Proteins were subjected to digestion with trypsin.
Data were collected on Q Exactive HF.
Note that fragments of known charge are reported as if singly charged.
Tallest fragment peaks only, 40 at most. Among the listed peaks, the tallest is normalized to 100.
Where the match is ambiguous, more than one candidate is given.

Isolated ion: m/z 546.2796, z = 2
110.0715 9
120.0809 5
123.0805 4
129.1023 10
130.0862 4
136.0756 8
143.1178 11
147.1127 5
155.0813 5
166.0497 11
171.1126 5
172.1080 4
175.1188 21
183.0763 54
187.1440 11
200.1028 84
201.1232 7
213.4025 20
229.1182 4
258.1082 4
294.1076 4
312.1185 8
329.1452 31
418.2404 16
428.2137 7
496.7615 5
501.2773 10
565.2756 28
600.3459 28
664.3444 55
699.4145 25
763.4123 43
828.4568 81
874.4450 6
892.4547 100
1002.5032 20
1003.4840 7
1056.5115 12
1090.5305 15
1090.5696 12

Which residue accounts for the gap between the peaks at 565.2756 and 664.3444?
Gap of 99.0688 observed, consistent with residue mass 99.0684 for valine (V).

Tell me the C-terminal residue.
R, that is, arginine.

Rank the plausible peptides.
AQEVVM(+15.99)SGVR [near certain, 99%]

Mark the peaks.
a2: 172.1080
y1: 175.1188
b2-NH3: 183.0763
b2: 200.1028
int EV-CO: 201.1232
int EV: 229.1182
int QE: 258.1082
b3-NH3: 312.1185
b3: 329.1452
y4: 418.2404
b4: 428.2137
y5-CH4SO: 501.2773
y5: 565.2756
y6-CH4SO: 600.3459
y6: 664.3444
y7-CH4SO: 699.4145
y7: 763.4123
y8-CH4SO: 828.4568
y8-H2O: 874.4450
y8: 892.4547
y9-H2O: 1002.5032
y9-NH3: 1003.4840

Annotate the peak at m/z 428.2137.
At m/z 428.2137: b4, corresponding to the first 4 residues (AQEV), charge 1+.